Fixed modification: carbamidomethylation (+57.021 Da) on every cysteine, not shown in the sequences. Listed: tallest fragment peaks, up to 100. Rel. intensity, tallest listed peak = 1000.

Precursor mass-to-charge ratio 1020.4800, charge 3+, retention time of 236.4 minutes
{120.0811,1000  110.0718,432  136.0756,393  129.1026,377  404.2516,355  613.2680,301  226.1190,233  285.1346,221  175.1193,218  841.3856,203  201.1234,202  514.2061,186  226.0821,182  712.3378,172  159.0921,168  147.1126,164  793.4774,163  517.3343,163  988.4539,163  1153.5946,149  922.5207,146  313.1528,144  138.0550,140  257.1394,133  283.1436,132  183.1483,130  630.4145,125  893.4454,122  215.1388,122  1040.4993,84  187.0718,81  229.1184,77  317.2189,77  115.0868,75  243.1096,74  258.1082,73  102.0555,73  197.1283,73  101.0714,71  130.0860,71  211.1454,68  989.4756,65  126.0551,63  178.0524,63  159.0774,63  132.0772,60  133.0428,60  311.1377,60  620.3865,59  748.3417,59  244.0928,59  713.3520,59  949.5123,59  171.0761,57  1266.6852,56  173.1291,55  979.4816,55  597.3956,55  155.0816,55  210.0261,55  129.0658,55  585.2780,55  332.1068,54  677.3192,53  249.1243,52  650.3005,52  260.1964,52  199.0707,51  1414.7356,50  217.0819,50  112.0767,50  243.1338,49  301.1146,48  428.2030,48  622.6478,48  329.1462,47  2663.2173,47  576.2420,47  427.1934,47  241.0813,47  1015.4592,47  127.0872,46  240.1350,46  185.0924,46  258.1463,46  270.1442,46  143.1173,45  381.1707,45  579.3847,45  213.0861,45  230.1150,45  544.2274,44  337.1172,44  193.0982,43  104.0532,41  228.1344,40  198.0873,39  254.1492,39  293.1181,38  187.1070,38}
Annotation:
147.1126  y1 +K
260.1964  y2 +L
317.2189  y3 +G
404.2516  y4 +S
517.3343  y5 +L
630.4145  y6 +L
793.4774  y7 +Y
922.5207  y8 +E
285.1346  b2 +HF
514.2061  b4 +ND
613.2680  b5 +V
712.3378  b6 +V
841.3856  b7 +E
988.4539  b8 +F
129.1026  y1-H2O
130.0860  y1-NH3
381.1707  b3-H2O
257.1394  a2
585.2780  a5
159.0774  int. GE-CO
173.1291  int. LS-CO
187.0718  int. GE
199.0707  int. TD-H2O
201.1234  int. LS
215.1388  int. IE-CO
217.0819  int. TD
229.1184  int. VE
230.1150  int. QE-CO
240.1350  int. LSG-H2O
243.1338  int. IE
244.0928  int. N(deam)Q
249.1243  int. FT
258.1082  int. QE
258.1463  int. LSG
329.1462  int. NDV
332.1068  int. TDD
101.0714  imm Q
102.0555  imm E
110.0718  imm H
120.0811  imm F
136.0756  imm Y
ID: HFNDVVEFGEN(deam)QEFTDDIEYLLSGLK 40%; HFNDVVEFGENQEFTDDIEYLLSGLK selected as M+1 40%; HFNDVVEFGENQ(deam)EFTDDIEYLLSGLK 20%

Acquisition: Derived from Homo sapiens. Conditions of this sample: material: peripheral blood mononuclear cells; treatment: untreated control; extract: nuclear proteins; method: Q Exactive LC-MS/MS. The protease used was trypsin. Fragmentation mode: HCD.